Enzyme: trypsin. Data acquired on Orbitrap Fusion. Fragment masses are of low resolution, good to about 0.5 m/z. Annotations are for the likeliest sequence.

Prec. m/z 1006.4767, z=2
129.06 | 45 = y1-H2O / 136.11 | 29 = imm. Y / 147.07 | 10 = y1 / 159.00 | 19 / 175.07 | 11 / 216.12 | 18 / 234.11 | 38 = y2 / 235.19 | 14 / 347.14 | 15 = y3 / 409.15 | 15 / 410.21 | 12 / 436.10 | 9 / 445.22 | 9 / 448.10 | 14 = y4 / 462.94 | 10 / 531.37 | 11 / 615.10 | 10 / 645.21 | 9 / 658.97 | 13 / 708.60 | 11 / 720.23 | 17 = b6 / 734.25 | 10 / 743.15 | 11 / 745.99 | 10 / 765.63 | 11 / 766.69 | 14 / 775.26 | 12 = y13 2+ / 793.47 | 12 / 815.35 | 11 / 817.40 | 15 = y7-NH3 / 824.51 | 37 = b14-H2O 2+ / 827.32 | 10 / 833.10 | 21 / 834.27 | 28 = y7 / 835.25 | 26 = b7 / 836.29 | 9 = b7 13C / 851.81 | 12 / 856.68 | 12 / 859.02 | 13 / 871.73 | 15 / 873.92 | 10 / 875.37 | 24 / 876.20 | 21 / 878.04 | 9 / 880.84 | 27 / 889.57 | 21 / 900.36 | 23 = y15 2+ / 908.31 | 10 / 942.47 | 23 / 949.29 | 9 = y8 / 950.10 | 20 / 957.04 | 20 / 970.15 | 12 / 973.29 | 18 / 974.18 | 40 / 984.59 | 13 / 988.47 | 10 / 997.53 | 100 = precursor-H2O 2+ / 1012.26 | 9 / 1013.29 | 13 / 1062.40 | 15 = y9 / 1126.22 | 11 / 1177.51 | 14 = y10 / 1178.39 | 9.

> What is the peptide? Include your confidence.
[Gln->pyro-Glu]-QTSYKEDDLDRETTISK
Posterior probability: 99%

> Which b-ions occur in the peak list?
b6 and b7.

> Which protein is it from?
Zinc finger protein ZIPIC (ZIPIC, Q9VAB8, Drosophila melanogaster), residues 90 to 106.